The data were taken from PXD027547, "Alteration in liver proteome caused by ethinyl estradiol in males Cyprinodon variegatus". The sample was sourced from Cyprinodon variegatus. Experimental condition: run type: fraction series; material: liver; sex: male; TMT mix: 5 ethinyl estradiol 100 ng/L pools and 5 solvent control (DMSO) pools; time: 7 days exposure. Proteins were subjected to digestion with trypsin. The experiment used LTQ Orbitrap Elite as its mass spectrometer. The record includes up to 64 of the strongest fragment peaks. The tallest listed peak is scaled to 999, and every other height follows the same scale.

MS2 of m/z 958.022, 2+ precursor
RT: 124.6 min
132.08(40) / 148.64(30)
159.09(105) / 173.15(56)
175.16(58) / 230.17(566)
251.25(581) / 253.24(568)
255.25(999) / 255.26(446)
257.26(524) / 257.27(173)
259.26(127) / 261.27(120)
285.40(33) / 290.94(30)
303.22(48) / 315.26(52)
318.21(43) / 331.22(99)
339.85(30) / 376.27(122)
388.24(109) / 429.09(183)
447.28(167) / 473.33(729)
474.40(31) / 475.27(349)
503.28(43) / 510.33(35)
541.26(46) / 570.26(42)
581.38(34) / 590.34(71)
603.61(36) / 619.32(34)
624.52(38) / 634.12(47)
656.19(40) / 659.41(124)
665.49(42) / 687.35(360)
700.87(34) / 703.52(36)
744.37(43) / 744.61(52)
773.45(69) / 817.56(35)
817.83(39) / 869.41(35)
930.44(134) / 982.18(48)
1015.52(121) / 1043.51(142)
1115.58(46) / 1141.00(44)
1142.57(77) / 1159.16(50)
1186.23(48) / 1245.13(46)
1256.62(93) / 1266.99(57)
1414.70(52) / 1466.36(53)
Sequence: [TMT6plex]-TGSPN[Deamidated]GEGLVNWPK[TMT6plex] (0.98)
Modifications: a TMT 6/10/11-plex tag on the N-terminus, deamidation on N5 and a TMT 6/10/11-plex tag on K14 | Formula: C80[13C]8H137N19[15N]2O26 | Monoisotopic mass: 1914.0253 Da | Share of listed intensity explained: 39% | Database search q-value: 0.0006 | Measured neutral mass: 1914.029 Da | Stretches of unproven order: P4-N5, E7-G8
Fragment matches:
159.09 → Imm-W
230.17 → whole tag
303.22 → a1
331.22 → b1
376.27 → y1
388.24 → b2
447.28 → a3
473.33 → y2
475.27 → b3
659.41 → y3
687.35 → b5
744.37 → b6
773.45 → y4
930.44 → b8
1015.52 → a9
1043.51 → b9
1256.62 → b11